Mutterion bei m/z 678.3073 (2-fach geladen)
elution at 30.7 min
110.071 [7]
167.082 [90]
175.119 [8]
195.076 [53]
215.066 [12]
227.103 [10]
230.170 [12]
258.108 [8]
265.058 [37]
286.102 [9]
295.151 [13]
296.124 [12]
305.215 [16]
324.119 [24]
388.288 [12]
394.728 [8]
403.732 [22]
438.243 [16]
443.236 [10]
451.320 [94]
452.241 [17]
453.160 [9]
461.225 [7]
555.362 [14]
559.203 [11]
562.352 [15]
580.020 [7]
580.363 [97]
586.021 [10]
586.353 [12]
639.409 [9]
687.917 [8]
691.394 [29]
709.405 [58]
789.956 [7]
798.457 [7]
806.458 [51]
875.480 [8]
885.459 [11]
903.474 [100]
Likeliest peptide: (ac)-GDAPS(ph)PEEK(tmtpro)
Reliability: 99%
Modifications: acetylation on the N-terminus, phosphorylation on S5 and a TMTpro tag on K9 | Formula: C48[13C]7H88N11[15N]2O24P | Calculated monoisotopic mass: 1354.5978 Da | Share of listed intensity explained: 51% | Bond coverage: 6 of 8 | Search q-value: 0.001 | Protein's organism: Homo sapiens
Marked peaks:
  215.066 b2
  227.103 int. PE
  258.108 a3
  265.058 int. PS(ph)
  286.102 b3
  305.215 cleaved tag
  394.728 y4-H2O 2+
  403.732 y4 2+
  438.243 y5-H3PO4 2+
  451.320 y1
  562.352 y2-H2O
  580.363 y2
  691.394 y3-H2O
  709.405 y3
  806.458 y4
  875.480 y5-H3PO4

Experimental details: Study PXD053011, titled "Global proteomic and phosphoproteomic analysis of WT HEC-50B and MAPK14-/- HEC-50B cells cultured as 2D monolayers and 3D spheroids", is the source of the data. The origin of the sample is Homo sapiens. Conditions of this sample: strain: HEC-50B; material: cells; time: 12 days culture; extract: phosphopeptides (Fe-NTA enrichment); mixed conditions: wild type and MAPK14 knockout, 2D monolayer and 3D spheroid; fraction: 1. Cleavage enzyme: trypsin. The fragmentation method was HCD, and the measurements were made on Orbitrap Exploris 480.